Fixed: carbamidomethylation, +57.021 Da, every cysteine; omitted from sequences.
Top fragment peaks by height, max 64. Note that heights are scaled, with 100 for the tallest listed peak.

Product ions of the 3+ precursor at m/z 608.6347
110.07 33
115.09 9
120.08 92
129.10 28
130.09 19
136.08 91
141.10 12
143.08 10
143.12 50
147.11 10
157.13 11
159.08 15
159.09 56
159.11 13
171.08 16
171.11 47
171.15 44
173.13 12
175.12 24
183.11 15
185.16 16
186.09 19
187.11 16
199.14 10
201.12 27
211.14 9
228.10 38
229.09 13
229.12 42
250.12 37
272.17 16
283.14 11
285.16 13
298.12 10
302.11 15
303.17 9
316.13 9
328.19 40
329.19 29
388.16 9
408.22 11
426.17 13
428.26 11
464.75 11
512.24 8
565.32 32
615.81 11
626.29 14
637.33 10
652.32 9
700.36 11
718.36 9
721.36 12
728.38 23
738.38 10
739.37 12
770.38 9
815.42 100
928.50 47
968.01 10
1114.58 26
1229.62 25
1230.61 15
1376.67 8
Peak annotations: 110.07 [H immonium] | 120.08 [F immonium] | 136.08 [Y immonium] | 143.12 [a(2)] | 159.09 [W immonium] | 171.11 [b(2)] | 173.13 [int IS-CO] | 183.11 [int IS-H2O] | 186.09 [int AN] | 201.12 [int IS] | 272.17 [y(2)] | 285.16 [b(3)] | 302.11 [int DW] | 329.19 [y(3)] | 388.16 [int SYH] | 408.22 [y(7)++] | 426.17 [int YFD] | 428.26 [y(4)] | 464.75 [y(8)++] | 565.32 [y(5)] | 728.38 [y(6)] | 770.38 [y(12)++] | 815.42 [y(7)] | 928.50 [y(8)] | 1114.58 [y(9)] | 1229.62 [y(10)] | 1376.67 [y(11)]
Hits: {"VANYFDWISYHVGRP": "99%"}
Precursor mass error: +1.7 ppm; Explained intensity: 58%; Bonds covered: 12 of 14; From protein: Complement factor I (CFI, P05156); Residues: 562-576; Organism: Homo sapiens; Stretches of unproven order: V1-A2, R14-P15

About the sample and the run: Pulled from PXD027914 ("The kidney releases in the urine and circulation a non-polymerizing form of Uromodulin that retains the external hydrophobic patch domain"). Sample origin: Homo sapiens. Sample details: material: urine; method: Orbitrap Exploris 480, FAIMS 3 compensation voltages, 180 min gradient. Cleavage enzyme: trypsin. These are HCD spectra.